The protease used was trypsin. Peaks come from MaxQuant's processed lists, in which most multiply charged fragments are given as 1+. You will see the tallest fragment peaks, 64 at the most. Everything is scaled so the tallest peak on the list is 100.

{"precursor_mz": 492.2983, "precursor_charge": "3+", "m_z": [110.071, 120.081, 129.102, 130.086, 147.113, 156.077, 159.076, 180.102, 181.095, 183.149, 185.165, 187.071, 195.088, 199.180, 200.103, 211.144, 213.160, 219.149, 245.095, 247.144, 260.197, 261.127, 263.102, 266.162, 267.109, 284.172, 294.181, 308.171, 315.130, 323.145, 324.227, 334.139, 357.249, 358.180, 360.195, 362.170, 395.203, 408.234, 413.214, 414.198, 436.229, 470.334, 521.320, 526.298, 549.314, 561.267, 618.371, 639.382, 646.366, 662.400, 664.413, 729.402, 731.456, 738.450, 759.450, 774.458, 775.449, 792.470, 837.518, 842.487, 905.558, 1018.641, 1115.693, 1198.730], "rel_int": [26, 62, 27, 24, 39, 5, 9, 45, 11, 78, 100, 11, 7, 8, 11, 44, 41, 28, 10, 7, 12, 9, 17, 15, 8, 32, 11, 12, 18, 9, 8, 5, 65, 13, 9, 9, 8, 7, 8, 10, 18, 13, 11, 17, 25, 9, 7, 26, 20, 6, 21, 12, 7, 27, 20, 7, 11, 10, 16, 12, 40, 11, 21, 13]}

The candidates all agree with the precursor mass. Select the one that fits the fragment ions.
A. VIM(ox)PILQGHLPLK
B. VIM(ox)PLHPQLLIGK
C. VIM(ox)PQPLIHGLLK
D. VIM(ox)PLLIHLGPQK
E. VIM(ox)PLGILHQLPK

Answer: A
The counts of b and y ions that match are 11 for A, 6 for B, 6 for C, 7 for D and 7 for E.

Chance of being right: 99%
Interpreted peaks: 110.071 (Imm-H); 129.102 (y1-H2O); 130.086 (y1-NH3); 147.113 (y1); 185.165 (a2); 213.160 (b2); 260.197 (y2); 308.171 (internal GHL); 323.145 (internal QGH); 324.227 (internal PIL); 357.249 (y3); 358.180 (internal IM(ox)P); 360.195 (b3); 436.229 (internal LQGH); 470.334 (y4); 646.366 (internal PILQGH); 664.413 (y6); 775.449 (y7-NH3); 792.470 (y7); 905.558 (y8); 1018.641 (y9); 1115.693 (y10); 1198.730 (y11-CH4SO)